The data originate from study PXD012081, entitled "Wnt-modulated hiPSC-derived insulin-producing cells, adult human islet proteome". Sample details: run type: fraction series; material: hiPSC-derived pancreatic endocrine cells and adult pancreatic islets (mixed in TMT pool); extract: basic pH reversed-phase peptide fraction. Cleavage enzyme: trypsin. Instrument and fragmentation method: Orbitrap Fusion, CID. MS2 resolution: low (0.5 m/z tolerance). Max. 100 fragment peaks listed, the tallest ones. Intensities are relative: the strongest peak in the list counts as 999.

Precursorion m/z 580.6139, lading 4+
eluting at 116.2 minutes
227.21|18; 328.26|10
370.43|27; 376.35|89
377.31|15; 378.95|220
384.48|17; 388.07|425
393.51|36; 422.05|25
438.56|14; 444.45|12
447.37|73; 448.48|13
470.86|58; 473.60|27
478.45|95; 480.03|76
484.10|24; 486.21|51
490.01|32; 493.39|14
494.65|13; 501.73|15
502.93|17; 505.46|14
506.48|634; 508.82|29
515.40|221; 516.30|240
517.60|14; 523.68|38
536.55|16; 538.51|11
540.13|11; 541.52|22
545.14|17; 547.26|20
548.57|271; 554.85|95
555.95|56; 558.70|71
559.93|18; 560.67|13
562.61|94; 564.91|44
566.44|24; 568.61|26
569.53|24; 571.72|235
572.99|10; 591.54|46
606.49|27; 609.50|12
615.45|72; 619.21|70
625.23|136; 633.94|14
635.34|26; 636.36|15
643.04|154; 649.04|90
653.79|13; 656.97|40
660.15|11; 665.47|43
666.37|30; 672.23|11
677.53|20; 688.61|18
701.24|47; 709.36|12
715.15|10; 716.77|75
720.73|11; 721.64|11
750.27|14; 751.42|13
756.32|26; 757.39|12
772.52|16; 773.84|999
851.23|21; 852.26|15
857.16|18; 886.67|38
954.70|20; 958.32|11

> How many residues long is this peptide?
The peptide is 16 residues long.

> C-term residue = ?
K, lysine.

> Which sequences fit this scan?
{"[+229.1629]-HLLASK[+229.1629]PLGGLPETAK[+229.1629]": "99%"}

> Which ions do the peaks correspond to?
| m/z | ion |
|---|---|
| 773.84 | b11²⁺ |
| 388.07 | y5²⁺ |
| 548.57 | y3 or b12³⁺ |
| 516.30 | b11³⁺ |
| 625.23 | b14³⁺ |
| 554.85 | b6²⁺ |
| 478.45 | b10³⁺ |
| 649.04 | b15³⁺ |
| 376.35 | y1 |
| 447.37 | y2 |
| 886.67 | b13²⁺ |
| 606.49 | y10²⁺ |
| 377.31 | y1 isotope |
| 448.48 | y2 isotope |

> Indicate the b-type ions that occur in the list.
b6, b10, b11, b13, b14 and b15.

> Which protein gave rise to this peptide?
Dystonin (DST, Q03001), residues 6508 to 6523.